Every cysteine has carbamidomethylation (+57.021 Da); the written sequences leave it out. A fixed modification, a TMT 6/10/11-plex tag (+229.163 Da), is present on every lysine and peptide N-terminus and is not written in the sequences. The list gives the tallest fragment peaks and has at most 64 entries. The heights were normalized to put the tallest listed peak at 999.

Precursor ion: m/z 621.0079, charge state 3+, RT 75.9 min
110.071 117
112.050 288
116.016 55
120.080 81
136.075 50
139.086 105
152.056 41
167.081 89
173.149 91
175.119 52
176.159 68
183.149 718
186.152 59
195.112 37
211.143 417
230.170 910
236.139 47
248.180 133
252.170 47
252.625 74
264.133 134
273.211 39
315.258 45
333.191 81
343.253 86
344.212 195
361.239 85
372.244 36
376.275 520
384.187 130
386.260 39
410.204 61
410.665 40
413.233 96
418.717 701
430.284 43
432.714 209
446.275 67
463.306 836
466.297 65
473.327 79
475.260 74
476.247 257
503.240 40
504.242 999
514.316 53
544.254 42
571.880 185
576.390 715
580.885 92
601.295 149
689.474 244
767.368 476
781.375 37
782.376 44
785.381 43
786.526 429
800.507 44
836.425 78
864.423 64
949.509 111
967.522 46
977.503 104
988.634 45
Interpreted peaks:
* 183.149 = internal PL-CO
* 195.112 = internal PP
* 211.143 = internal PL
* 230.170 = cleaved tag
* 344.212 = b1+
* 376.275 = y1+
* 463.306 = y2+
* 476.247 = a2+
* 504.242 = b2+
* 576.390 = y3+
* 601.295 = b3+
* 689.474 = y4+
* 767.368 = b5-H3PO4+
* 786.526 = y5+
* 864.423 = b6-H3PO4+
* 977.503 = b7-H3PO4+
Peptide: NCPPS[Phospho]PLPLISK
Certainty: very high, 99%
Elemental formula: C75[13C]8H140N17[15N]2O24PS; Matched intensity: 62%; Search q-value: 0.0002; Taxon: Homo sapiens; Residues whose order the peaks leave open: P4-L7

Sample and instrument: Sampled organism(s): Homo sapiens. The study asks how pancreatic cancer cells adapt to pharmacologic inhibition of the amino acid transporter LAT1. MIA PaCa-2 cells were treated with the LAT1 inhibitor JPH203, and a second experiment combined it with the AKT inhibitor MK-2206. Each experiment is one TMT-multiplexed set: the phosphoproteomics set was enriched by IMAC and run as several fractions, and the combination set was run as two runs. Proteins were subjected to digestion with trypsin. Instrument: Q Exactive.